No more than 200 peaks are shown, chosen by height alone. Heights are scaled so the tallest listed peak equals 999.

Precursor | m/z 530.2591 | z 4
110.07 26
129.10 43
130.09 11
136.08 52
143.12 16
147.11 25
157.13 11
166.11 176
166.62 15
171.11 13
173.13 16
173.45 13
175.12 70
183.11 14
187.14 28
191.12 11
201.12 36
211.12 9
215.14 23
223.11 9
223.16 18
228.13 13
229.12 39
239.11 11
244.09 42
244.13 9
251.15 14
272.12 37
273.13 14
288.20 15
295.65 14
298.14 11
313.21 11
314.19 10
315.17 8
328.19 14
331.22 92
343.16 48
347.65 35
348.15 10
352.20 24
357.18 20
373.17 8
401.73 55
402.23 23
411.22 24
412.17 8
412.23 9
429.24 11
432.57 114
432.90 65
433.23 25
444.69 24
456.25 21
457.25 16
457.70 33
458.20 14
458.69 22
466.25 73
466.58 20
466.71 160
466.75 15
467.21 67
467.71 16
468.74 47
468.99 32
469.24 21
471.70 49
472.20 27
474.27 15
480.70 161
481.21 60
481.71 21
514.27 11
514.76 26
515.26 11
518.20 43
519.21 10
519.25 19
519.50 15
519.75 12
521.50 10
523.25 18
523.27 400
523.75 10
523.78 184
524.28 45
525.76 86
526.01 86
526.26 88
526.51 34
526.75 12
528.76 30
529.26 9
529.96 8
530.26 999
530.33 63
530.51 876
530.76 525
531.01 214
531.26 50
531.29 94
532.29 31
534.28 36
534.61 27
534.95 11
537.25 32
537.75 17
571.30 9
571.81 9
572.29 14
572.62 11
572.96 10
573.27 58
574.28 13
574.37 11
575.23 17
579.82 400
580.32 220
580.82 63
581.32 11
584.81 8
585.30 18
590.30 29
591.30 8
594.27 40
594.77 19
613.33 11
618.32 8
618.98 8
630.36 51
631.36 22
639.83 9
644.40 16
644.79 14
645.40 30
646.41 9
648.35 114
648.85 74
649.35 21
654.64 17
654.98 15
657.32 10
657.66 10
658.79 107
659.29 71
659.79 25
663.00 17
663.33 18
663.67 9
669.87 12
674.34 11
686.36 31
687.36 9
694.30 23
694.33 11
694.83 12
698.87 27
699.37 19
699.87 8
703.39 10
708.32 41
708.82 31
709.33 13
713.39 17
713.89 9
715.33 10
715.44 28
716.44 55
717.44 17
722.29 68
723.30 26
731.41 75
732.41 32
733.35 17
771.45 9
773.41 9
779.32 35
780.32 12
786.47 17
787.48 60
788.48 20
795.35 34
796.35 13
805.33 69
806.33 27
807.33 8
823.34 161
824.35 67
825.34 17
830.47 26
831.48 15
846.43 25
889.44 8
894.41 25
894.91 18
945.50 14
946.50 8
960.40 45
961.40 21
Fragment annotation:
y1 +R: 175.12
y2 +R: 331.22
y2 2+: 166.11
y5 +GSD: 590.30
y5 2+: 295.65
y6 +I: 703.39
y6 2+: 352.20
y7 2+ +V: 401.73
y8 2+ +E: 466.25
y9 2+ +N: 523.27
y10 2+ +I: 579.82
y11 2+ +H: 648.35
y11 3+: 432.57
y12 2+ +T: 698.87
y14 3+ +GF: 534.28
y16 4+ +RD: 468.74
y17 3+ +D: 663.00
b4: 518.20
b5 +G: 575.23
b6 +F: 722.29
b7 +T: 823.34
b7 2+: 412.17
b8 +H: 960.40
b8 2+: 480.70
b9 2+ +I: 537.25
b10 2+ +N: 594.27
b11 2+ +E: 658.79
b12 2+ +V: 708.32
b16 2+: 894.41
y2-H2O: 313.21
y2-NH3: 314.19
y5-H2O: 572.29
y5-NH3: 573.27
y6-NH3: 686.36
y9-H2O 2+: 514.27
y9-NH3 2+: 514.76
y10-NH3 2+: 571.30
y11-NH3 2+: 639.83
b7-H2O: 805.33
b8-H2O 2+: 471.70
a6: 694.30
a7: 795.35
precursor-H2O 4+: 525.76
precursor-NH3 4+: 526.01
precursor 4+: 530.26
internal IG-CO: 143.12
internal IG: 171.11
internal EV-CO: 201.12
internal TH-CO: 211.12
internal HI-CO: 223.16
internal IN: 228.13
internal EV: 229.12
internal TH: 239.11
internal NE: 244.09
internal HI: 251.15
internal NEV: 343.16
internal INE: 357.18
internal IGSD: 373.17
internal INEV: 456.25
immonium H: 110.07
y2 2+ iso1: 166.62
y7 2+ iso1: 402.23
y11 3+ iso1: 432.90
y11 3+ iso2: 433.23
y8 2+ iso1: 466.75
y16 4+ iso1: 468.99
y16 4+ iso2: 469.24
b8-H2O 2+ iso1: 472.20
b8 2+ iso1: 481.21
b8 2+ iso2: 481.71
y9-NH3 2+ iso1: 515.26
b4 iso1: 519.21
y9 2+ iso1: 523.78
y9 2+ iso2: 524.28
precursor-NH3 4+ iso1: 526.26
precursor-NH3 4+ iso2: 526.51
precursor-NH3 4+ iso3: 526.75
precursor 4+ iso1: 530.51
precursor 4+ iso2: 530.76
precursor 4+ iso3: 531.01
y14 3+ iso1: 534.61
y14 3+ iso2: 534.95
b9 2+ iso1: 537.75
y10-NH3 2+ iso1: 571.81
y5-NH3 iso1: 574.28
y10 2+ iso1: 580.32
y10 2+ iso2: 580.82
y10 2+ iso3: 581.32
y5 iso1: 591.30
b10 2+ iso1: 594.77
y11 2+ iso1: 648.85
y11 2+ iso2: 649.35
b11 2+ iso1: 659.29
b11 2+ iso2: 659.79
y17 3+ iso1: 663.33
y17 3+ iso2: 663.67
y6-NH3 iso1: 687.36
y12 2+ iso1: 699.37
y12 2+ iso2: 699.87
b12 2+ iso1: 708.82
b12 2+ iso2: 709.33
b6 iso1: 723.30
a7 iso1: 796.35
b7-H2O iso1: 806.33
b7-H2O iso2: 807.33
b7 iso1: 824.35
b7 iso2: 825.34
b16 2+ iso1: 894.91
b8 iso1: 961.40
Best candidate: MDRDGFTHINEVIGSDRR
Confidence: 0.99
PTMs: none | Elemental formula: C87H140N30O30S | Theoretical neutral mass: 2117.0072 Da | Intensity explained: 79% | Backbone bonds with an ion: 14 of 17 | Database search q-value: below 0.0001 | Precursor neutral mass: 2117.007 Da

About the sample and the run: Species listed for the study: Sulfurospirillum multivorans and Sulfurospirillum cavolei NBRC 109482. The sample: material: cells; extract: crude extract, short SDS gel cleanup. Digestion: trypsin. These are HCD spectra acquired on Orbitrap Fusion.